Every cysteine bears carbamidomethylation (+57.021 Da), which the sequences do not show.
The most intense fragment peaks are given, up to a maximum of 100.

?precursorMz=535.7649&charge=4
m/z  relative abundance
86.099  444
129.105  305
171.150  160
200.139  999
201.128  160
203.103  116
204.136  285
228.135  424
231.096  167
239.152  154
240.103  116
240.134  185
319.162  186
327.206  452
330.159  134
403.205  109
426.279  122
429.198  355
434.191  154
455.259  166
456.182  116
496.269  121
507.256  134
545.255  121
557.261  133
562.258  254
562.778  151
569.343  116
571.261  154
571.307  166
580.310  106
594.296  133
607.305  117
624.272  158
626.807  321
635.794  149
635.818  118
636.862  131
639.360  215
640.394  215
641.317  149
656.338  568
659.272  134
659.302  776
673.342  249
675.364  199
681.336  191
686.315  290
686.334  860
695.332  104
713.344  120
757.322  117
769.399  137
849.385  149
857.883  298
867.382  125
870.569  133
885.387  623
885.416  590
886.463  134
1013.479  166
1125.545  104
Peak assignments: 204.136: y2+ | 319.162: y3+ | 434.191: y4+ | 562.258: y5+ | 659.302: y6+ | 330.159: y6++ | 885.387: y8+ | 1013.479: y9+ | 507.256: y9++ | 635.794: y11++ | 686.315: y12++ | 857.883: y15++ | 228.135: b2+ | 327.206: b3+ | 426.279: b4+ | 769.399: b7+ | 867.382: y8-H2O+ | 849.385: y15-NH3++ | 200.139: a2+ | 429.198: int VVDD | 86.099: Imm-L/I
Best candidate: NIVVDDITEQKPEPQDDGK - 0.99
Molecular formula: C90H146N24O36
Calculated mass: 2139.0332 Da
Intensity explained: 46%
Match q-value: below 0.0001
Protein's organism: Homo sapiens

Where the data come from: Taxon: Homo sapiens. Deep single-shot proteome profiling of a human induced pluripotent stem cell line using a two-meter monolithic silica C18 capillary column without prefractionation. There are no experimental groups; runs appear to be repeated analyses of three samples. Experimental condition: strain: 585A1 induced pluripotent stem cell line; material: cells. Proteolysis: trypsin. The mass spectrometer was TripleTOF 5600.